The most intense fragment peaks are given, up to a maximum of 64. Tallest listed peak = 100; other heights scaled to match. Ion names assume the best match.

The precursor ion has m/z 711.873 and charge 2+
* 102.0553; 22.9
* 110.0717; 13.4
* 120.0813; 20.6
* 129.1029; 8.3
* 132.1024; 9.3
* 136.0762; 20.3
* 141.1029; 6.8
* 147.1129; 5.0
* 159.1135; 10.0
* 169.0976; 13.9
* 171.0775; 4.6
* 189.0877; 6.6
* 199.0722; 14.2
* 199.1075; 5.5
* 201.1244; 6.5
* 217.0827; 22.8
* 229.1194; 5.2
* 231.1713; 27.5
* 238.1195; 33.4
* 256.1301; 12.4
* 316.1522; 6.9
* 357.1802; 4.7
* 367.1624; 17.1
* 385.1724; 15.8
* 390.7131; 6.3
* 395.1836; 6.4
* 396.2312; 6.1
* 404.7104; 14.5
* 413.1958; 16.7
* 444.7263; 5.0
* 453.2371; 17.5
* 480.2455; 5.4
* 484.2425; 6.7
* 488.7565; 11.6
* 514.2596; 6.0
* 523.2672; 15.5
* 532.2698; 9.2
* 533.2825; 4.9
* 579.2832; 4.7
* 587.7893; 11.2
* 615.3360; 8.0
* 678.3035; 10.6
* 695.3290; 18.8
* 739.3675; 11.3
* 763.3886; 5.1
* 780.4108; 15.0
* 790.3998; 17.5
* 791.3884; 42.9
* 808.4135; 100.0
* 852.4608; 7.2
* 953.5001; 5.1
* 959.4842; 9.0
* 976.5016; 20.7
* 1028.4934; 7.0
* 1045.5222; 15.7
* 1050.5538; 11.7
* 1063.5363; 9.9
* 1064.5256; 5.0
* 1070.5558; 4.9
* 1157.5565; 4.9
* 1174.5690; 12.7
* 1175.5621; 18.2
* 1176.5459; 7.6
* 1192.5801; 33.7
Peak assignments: 102.0553 imm. E, 110.0717 imm. H, 120.0813 imm. F, 132.1024 y1, 141.1029 int(PA-CO), 169.0976 int(PA), 189.0877 int(SE-CO), 199.0722 int(SE-H2O), 201.1244 int(EV-CO), 217.0827 int(SE), 229.1194 int(EV), 231.1713 y2, 238.1195 int(PAS-H2O), 256.1301 int(PAS), 316.1522 int(SEV), 385.1724 int(PASE), 395.1836 b3-H2O, 404.7104 b7(2+), 413.1958 b3, 444.7263 b8-NH3(2+), 453.2371 b8(2+), 480.2455 b9-NH3(2+), 484.2425 int(PASEV), 488.7565 b9(2+), 523.2672 b10-H2O(2+), 532.2698 b10(2+), 587.7893 b11-H2O(2+), 615.3360 y6, 678.3035 b6-NH3, 695.3290 b6, 790.3998 b7-H2O, 791.3884 b7-NH3, 808.4135 b7, 959.4842 b9-NH3, 976.5016 b9, 1045.5222 b10-H2O, 1063.5363 b10, 1174.5690 b11-H2O, 1175.5621 b11-NH3, 1192.5801 b11
What it could be:
1) QFHPANLPASEVL (0.99)
Mods: none
Molecular formula: C65H99N17O19
Intensity explained: 78%
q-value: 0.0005
From protein: Acetolactate synthase small subunit, mitochondrial (ILV6, P25605)
Organism: Saccharomyces cerevisiae
Observed mass: 1421.731 Da
Termini: one end was not made by the enzyme
Residues whose order the peaks leave open: Q1-H3, P4-N6

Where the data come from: Sample: Saccharomyces cerevisiae. Sample details: material: mitochondria; method: Orbitrap Exploris 480, DDA positive mode. Digestion was done with trypsin.